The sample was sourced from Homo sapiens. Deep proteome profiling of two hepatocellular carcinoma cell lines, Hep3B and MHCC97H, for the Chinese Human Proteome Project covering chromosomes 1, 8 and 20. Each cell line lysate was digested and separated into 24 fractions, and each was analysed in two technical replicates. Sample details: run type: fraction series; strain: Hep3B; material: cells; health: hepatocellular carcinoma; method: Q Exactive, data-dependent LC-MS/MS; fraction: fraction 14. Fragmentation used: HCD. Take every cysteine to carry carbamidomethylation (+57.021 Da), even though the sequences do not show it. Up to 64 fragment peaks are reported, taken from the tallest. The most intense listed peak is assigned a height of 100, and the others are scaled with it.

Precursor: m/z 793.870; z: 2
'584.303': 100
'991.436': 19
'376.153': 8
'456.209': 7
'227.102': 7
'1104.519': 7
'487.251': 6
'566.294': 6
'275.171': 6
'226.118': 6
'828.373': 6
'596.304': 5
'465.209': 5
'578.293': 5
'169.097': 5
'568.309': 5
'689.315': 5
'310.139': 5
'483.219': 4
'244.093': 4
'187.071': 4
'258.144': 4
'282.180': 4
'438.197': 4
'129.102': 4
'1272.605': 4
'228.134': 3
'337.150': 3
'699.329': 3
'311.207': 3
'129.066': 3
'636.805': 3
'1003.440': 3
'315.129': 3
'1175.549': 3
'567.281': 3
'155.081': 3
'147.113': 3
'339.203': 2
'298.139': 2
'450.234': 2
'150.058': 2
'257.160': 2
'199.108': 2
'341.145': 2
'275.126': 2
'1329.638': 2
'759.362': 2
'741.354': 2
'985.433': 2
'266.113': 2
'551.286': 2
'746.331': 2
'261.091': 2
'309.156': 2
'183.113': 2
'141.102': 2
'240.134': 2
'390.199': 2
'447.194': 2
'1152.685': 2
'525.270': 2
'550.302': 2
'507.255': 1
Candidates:
1. AGEGPALYEDPPDQK 99%
Monoisotopic mass: 1585.7260 Da
Backbone bonds with an ion: 13 of 14
Protein match: DNA repair nuclease/redox regulator APEX1 (APEX1, P27695)
Position in protein: 38-52
Residues whose order the peaks leave open: A1-G2
Ion assignments:
129.066,b_2
129.102,y_1-H2O
141.102,int(PA-CO)
147.113,y_1
155.081,int(GP)
169.097,int(PA)
187.071,int(GE)
226.118,int(GPA)
244.093,int(DQ)
257.160,y_2-H2O
258.144,y_2-NH3
275.171,y_2
282.180,int(PAL)
310.139,int(DPP)
315.129,b_4
339.203,int(GPAL)
341.145,int(PDQ)
390.199,y_3
438.197,int(PPDQ)
465.209,b_6-H2O
483.219,b_6
487.251,y_4
566.294,y_5-H2O
567.281,y_5-NH3
568.309,a_7
578.293,b_7-H2O
584.303,y_5
596.304,b_7
636.805,y_11^2+
689.315,int(PALYED)
699.329,y_6
741.354,b_8-H2O
759.362,b_8
828.373,y_7
985.433,b_10-H2O
991.436,y_8
1003.440,b_10
1104.519,y_9
1175.549,y_10
1272.605,y_11
1329.638,y_12